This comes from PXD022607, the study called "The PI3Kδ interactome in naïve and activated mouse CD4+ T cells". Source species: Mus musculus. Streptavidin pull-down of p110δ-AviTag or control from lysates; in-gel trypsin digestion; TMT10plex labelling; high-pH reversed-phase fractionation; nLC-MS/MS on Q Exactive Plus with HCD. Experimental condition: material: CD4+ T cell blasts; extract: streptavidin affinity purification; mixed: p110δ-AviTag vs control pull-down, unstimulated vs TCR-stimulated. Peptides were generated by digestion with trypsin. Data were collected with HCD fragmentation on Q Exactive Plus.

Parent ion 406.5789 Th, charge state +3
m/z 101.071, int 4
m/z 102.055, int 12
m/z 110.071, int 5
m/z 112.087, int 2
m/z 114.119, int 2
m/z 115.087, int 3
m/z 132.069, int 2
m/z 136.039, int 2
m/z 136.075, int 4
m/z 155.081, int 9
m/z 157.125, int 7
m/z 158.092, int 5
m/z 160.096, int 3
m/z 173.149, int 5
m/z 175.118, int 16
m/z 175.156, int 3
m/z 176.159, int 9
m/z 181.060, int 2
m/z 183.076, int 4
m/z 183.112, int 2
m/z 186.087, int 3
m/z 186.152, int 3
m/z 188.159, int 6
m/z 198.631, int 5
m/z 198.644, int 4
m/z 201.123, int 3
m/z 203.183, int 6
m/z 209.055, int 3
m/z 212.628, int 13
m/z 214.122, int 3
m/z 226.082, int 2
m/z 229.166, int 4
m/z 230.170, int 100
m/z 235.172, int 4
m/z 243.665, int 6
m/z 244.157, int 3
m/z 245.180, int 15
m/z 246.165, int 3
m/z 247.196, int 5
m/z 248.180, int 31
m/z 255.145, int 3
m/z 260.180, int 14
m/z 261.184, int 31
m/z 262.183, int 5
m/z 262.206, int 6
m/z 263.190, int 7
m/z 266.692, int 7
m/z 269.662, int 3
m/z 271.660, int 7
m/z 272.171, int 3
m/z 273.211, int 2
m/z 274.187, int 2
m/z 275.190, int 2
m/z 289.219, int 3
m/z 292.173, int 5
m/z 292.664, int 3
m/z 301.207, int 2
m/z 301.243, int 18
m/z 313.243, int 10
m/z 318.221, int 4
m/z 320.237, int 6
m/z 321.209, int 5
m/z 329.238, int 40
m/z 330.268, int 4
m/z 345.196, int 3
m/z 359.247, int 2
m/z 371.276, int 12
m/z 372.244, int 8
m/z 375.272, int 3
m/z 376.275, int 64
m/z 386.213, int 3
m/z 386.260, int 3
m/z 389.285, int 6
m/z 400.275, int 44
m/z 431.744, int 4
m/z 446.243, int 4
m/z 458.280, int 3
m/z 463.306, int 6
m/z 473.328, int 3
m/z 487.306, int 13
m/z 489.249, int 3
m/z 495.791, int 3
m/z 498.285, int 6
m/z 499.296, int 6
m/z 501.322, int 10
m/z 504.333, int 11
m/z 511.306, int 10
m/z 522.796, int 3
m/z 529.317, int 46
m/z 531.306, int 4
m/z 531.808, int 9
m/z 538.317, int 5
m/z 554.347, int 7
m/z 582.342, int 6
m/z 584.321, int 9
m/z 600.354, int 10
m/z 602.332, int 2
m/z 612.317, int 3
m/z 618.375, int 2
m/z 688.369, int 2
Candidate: [TMT6plex]-VAEANQK[TMT6plex] - very strong, 98%
Formula: C47[13C]8H94N12[15N]2O16; Precursor error: -2.7 ppm; Share of listed intensity explained: 46%; Bond coverage: 6 of 6; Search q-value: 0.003
Identified fragments: 101.071 (immonium Q), 102.055 (immonium E), 230.170 (tag ion), 244.157 (y2-NH3^2), 301.243 (a1), 329.238 (b1), 359.247 (y1-NH3), 376.275 (y1), 400.275 (b2), 487.306 (y2-NH3), 501.322 (a3), 504.333 (y2), 511.306 (b3-H2O), 529.317 (b3), 582.342 (b4-H2O), 600.354 (b4), 618.375 (y3)